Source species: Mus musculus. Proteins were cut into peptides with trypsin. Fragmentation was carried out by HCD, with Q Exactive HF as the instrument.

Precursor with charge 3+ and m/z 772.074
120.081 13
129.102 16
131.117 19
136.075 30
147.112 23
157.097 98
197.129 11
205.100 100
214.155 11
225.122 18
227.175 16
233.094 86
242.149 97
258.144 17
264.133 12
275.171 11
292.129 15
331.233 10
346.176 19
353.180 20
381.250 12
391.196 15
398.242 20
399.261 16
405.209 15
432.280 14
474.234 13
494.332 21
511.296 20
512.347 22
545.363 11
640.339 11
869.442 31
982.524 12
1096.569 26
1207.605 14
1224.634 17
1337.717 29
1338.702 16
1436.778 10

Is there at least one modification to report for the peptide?
The answer is no.

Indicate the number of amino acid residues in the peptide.
Peptide length = 19 residues.

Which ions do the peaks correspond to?
129.102 y1-H2O
136.075 imm(Y)
147.112 y1
205.100 a2
214.155 internal-LQ-CO
233.094 b2
242.149 internal-LQ
258.144 y2-NH3
264.133 internal-QY-CO
275.171 y2
292.129 internal-QY
346.176 b3
391.196 internal-QYV
405.209 internal-IQY
474.234 b4
511.296 y4
640.339 y5
869.442 y7
982.524 y8
1096.569 y9
1207.605 y10-NH3
1224.634 y10
1337.717 y11
1436.778 y12

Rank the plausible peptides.
TMLQIQYVLQNLTQEHVQK (0.99)